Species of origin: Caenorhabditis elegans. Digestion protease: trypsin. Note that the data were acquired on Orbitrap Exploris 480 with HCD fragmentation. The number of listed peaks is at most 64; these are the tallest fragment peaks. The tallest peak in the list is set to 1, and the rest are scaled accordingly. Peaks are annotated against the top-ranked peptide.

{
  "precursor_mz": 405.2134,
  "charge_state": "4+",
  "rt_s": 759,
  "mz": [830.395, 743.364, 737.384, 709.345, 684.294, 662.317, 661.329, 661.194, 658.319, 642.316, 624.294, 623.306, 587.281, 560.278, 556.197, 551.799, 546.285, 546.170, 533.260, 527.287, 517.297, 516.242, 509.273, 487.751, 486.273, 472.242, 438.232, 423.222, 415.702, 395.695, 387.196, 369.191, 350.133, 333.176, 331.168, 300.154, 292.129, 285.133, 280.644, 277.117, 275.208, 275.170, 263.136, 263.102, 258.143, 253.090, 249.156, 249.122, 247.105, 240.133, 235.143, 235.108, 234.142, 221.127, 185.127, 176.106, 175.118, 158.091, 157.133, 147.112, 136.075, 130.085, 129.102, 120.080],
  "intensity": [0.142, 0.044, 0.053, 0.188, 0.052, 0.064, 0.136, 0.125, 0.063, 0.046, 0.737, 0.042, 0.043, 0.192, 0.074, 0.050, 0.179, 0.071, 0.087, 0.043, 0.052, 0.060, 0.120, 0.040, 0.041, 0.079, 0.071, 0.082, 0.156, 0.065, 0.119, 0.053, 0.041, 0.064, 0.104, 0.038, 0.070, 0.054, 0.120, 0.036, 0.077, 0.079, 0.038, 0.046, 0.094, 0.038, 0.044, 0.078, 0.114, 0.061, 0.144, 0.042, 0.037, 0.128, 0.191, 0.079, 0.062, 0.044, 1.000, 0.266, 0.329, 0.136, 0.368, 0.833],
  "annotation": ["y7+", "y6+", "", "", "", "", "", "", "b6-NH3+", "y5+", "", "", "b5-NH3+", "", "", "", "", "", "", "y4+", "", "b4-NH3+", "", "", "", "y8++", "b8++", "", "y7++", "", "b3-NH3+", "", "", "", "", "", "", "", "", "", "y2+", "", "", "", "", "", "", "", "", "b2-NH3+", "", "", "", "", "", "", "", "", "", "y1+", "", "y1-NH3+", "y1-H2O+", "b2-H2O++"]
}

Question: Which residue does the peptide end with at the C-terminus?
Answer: Lysine (K).

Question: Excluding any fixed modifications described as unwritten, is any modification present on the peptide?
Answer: No modifications to list.

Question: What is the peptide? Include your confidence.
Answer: QKFEAAISTDHDKK
P(correct): 90%

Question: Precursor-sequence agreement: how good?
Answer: Theoretical m/z = 405.2112, thus error = +5.3 ppm.

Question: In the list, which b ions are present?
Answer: b8.

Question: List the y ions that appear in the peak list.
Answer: y1, y2, y4, y5, y6, y7 and y8.